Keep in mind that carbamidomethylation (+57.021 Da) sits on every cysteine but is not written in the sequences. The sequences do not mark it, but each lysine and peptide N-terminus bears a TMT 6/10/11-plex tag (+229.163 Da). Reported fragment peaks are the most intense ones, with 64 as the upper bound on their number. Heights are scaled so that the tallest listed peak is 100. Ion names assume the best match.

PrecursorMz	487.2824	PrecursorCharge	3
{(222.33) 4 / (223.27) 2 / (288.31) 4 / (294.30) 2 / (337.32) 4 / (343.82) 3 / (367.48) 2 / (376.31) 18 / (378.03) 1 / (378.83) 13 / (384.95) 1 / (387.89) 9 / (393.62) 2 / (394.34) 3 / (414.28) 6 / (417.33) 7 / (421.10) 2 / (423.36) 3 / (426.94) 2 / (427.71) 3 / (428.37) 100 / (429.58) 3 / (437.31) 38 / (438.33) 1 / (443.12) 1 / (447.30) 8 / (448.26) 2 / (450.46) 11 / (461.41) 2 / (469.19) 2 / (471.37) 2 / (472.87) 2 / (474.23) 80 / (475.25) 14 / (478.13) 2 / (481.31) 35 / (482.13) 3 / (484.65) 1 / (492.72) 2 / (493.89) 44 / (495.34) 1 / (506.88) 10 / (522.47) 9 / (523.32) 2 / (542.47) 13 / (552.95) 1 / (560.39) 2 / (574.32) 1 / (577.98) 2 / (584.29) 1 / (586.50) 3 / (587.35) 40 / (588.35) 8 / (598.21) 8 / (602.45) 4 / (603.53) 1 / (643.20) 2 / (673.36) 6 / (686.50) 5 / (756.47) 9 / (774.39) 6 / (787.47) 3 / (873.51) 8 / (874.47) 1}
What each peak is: 288.31: y2 | 294.30: y5++ | 343.82: y6++ | 378.83: b6-H2O++ | 387.89: b6++ | 394.34: y7++ | 417.33: y3 | 428.37: b7-H2O++ | 437.31: b7++ | 474.23: y4 | 475.25: y4 M+1 | 481.31: p-H2O+++ | 493.89: b8++ | 522.47: b9++ | 587.35: y5 | 588.35: y5 M+1 | 602.45: b4 | 603.53: b4 M+1 | 673.36: b5 | 686.50: y6 | 756.47: b6-H2O | 774.39: b6 | 787.47: y7 | 873.51: b7 | 874.47: b7 M+1
Proposed peptide: DGSIATVLGELR
Match confidence: 0.99
Close rivals: nothing close
Calculated monoisotopic mass: 1458.8245 Da; Bonds covered: 7 of 11; Taxon: Paratrimastix pyriformis; Precursor neutral mass: 1458.825 Da; Order taken from the database: D1-I4, L11-R12

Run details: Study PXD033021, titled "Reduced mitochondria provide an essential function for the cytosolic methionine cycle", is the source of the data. Taxonomy: Paratrimastix pyriformis. The sample: material: cells; tmt channels: differential centrifugation subcellular fractions (LOPIT). Digestion enzyme: trypsin. For these measurements the instrument was Orbitrap Fusion and fragmentation was done by CID. Fragment masses are of low resolution, good to about 0.5 m/z.